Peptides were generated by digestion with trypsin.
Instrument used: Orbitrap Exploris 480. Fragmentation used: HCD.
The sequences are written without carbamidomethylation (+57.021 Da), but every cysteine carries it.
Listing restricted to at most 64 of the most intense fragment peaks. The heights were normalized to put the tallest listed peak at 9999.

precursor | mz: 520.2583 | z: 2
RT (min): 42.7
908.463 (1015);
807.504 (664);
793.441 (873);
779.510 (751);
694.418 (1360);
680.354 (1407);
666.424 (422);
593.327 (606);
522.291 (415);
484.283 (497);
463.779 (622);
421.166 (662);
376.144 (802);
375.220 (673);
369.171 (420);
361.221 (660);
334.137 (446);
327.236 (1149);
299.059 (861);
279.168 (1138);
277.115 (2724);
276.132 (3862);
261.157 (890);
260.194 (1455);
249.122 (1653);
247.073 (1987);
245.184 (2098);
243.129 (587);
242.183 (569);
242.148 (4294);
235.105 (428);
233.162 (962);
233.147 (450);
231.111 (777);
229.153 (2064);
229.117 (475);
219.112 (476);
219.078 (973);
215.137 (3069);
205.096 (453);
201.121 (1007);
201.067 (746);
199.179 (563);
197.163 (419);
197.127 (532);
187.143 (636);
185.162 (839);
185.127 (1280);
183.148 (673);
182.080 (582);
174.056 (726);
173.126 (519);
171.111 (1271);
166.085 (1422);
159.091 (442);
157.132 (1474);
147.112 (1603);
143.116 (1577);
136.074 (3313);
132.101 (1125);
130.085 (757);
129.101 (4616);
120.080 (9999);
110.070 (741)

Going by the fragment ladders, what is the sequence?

Given a precursor m/z of 520.2583 and a charge of 2+, the neutral mass equals 1038.502 Da.

From the C-terminus, the y series, with water plus one proton (19.018) as its origin:
y1 147.112: +128.094 = K
y2 260.194: +113.082 = L/I
y3 375.220: +115.026 = D
y4 522.291: +147.071 = F
y5 593.327: +71.036 = A
y6 680.354: +87.027 = S
y7 793.441: +113.087 = L/I
y8 908.463: +115.022 = D
End of the y ladder to MH+: 131.05 = M

The sequence assigned to this spectrum is MDLSAFDLK, and its computed mass is 1038.506 Da. Note that the steps do not separate L from I.

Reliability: very high
Fragment annotation: imm(F) = 120.080; y1-H2O = 129.101; b2 = 247.073; y1 = 147.112; y2 = 260.194; y6 = 680.354; y8 = 908.463; a2 = 219.078; y7 = 793.441; y1-NH3 = 130.085; y3 = 375.220; int(SAFD) = 421.166; y5 = 593.327; y2-H2O = 242.183; int(AFD) = 334.137; y4 = 522.291